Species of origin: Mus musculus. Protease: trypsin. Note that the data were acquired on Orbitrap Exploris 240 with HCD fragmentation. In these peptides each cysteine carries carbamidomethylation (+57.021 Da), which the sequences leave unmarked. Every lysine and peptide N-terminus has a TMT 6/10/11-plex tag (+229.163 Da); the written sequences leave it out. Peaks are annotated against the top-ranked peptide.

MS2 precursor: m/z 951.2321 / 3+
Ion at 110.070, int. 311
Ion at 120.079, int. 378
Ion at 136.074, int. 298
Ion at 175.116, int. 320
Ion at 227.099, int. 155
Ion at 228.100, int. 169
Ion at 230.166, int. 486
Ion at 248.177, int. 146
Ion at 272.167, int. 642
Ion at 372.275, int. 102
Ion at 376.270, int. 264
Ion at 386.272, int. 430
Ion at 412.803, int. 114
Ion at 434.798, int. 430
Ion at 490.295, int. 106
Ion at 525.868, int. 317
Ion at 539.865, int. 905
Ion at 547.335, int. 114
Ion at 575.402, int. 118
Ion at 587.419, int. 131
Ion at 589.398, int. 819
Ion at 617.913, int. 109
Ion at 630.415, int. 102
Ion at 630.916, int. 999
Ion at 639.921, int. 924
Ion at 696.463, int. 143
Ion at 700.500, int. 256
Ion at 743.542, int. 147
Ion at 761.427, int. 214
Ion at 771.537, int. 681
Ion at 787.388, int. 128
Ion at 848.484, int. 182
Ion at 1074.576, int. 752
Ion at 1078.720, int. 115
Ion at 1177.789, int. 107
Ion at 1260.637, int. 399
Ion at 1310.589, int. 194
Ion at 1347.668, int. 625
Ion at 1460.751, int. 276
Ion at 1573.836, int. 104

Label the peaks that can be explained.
{"y1+": 175.116, "y7+": 848.484, "y9+": 1074.576, "y11+": 1260.637, "y12+": 1347.668, "y13+": 1460.751, "y14+": 1573.836, "b1+": 587.419, "b2+": 700.500, "b3+": 771.537, "b3++": 386.272, "b4++": 434.798, "b6+": 1078.720, "b6++": 539.865, "b7+": 1177.789, "b7++": 589.398, "b8++": 639.921, "b9++": 696.463, "b8-H2O++": 630.916, "a3+": 743.542, "internal-EP": 227.099, "imm. Y": 136.074, "whole tag": 230.166}

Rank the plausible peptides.
  KLAPPLVTLLSGEPEVQYVALR (confidence 99%)